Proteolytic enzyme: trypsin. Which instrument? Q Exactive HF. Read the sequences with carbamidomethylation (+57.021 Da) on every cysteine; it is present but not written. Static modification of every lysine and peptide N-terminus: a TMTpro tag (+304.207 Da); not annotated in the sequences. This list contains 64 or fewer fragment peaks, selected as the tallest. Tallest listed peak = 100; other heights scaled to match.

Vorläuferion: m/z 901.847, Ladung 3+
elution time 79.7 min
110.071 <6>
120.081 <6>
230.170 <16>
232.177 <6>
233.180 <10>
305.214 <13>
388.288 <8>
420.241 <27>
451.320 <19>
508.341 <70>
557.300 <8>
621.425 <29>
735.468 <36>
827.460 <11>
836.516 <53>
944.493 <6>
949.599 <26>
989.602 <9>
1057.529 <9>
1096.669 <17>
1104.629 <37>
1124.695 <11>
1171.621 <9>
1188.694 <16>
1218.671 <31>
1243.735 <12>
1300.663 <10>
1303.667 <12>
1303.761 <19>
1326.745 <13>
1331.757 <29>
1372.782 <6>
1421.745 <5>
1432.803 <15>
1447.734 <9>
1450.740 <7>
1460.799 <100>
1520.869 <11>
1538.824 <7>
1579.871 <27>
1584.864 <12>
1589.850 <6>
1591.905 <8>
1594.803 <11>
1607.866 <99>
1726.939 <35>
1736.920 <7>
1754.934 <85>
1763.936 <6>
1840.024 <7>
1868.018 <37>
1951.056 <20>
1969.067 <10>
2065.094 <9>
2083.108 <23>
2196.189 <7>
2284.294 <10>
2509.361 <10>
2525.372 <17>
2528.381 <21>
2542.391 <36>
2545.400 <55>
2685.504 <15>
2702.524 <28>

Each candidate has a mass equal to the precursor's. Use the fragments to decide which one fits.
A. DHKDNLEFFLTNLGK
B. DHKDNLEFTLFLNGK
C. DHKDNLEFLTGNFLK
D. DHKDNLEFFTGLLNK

A, peptide DHKDNLEFFLTNLGK. Matched b and y ions: 23 for A, 17 for B, 13 for C and 15 for D.

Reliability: secure
Explained peaks: 451.320 = y1, 508.341 = y2, 621.425 = y3, 735.468 = y4, 836.516 = y5, 949.599 = y6, 1096.669 = y7, 1243.735 = y8, 1372.782 = y9, 2284.294 = y14, 420.241 = b1, 557.300 = b2, 989.602 = b3, 1104.629 = b4, 1218.671 = b5, 1331.757 = b6, 1460.799 = b7, 1607.866 = b8, 1754.934 = b9, 1868.018 = b10, 1969.067 = b11, 2083.108 = b12, 2196.189 = b13, 1589.850 = b8-H2O, 1736.920 = b9-H2O, 1951.056 = b11-H2O, 2065.094 = b12-H2O, 1303.761 = a6, 1432.803 = a7, 1579.871 = a8, 1726.939 = a9, 1840.024 = a10, 110.071 = imm H, 120.081 = imm F, 305.214 = whole tag
Likely co-fragmented peptide: EFFVDDSEEIVEVPQPDPNQPKPEGR, 4+, precursor 902.21. Ions: 827.460 = b4, 1326.745 = y9, 1538.824 = y11, 1763.936 = y13